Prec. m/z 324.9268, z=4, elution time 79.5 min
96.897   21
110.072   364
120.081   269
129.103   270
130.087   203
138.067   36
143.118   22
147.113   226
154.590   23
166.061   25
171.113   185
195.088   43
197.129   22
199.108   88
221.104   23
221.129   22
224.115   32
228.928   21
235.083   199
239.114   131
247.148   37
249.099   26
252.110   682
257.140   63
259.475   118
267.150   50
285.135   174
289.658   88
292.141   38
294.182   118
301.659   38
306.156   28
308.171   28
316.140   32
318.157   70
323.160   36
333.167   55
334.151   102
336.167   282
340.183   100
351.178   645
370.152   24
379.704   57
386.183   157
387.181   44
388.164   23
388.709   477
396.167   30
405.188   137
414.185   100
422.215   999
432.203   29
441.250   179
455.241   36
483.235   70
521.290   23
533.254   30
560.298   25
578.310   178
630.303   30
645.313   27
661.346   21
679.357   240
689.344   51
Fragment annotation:
* 110.072 = immonium H
* 120.081 = immonium F
* 129.103 = y1-H2O
* 130.087 = y1-NH3
* 143.118 = internal-VA-CO
* 147.113 = y1
* 171.113 = internal-VA
* 197.129 = internal-VP
* 199.108 = internal-PT
* 221.104 = internal-TH-H2O
* 221.129 = y3^2
* 224.115 = a2
* 235.083 = b2-NH3
* 239.114 = internal-TH
* 252.110 = b2
* 257.140 = internal-HF-CO
* 259.475 = y6^3
* 285.135 = internal-HF
* 289.658 = y4^2
* 294.182 = y2
* 308.171 = internal-HVA
* 318.157 = internal-PTH-H2O
* 333.167 = b3-H2O
* 334.151 = b3-NH3
* 336.167 = internal-PTH
* 340.183 = y5^2
* 351.178 = b3
* 379.704 = y6-H2O^2
* 386.183 = internal-THF
* 388.709 = y6^2
* 405.188 = b4-NH3
* 422.215 = b4
* 432.203 = internal-HFF
* 441.250 = y3
* 483.235 = internal-PTHF
* 533.254 = internal-THFF
* 560.298 = y4-H2O
* 578.310 = y4
* 630.303 = internal-PTHFF
* 661.346 = y5-H2O
* 679.357 = y5
What it could be: {"NHVAVPTHFFK": 0.99}
Modifications: none
Elemental formula: C62H89N17O14
Calculated mass: 1295.6775 Da
Mass error: +0.5 ppm
Intensity explained: 90%
Cleavages seen: 9 of 10
Protein: Endonuclease G, mitochondrial (Endog, O08600)
Species: Mus musculus
Residues whose order the peaks leave open: N1-H2

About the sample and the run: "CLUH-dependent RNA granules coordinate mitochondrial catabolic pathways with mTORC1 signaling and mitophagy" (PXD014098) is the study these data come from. Organism of origin: Mus musculus. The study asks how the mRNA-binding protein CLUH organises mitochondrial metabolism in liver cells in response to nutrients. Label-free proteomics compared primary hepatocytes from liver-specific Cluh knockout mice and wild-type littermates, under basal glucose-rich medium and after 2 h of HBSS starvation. Experimental condition: material: primary hepatocytes; genotype: liver-specific Cluh knockout. Proteolysis was carried out with trypsin. Acquisition: HCD on Q Exactive.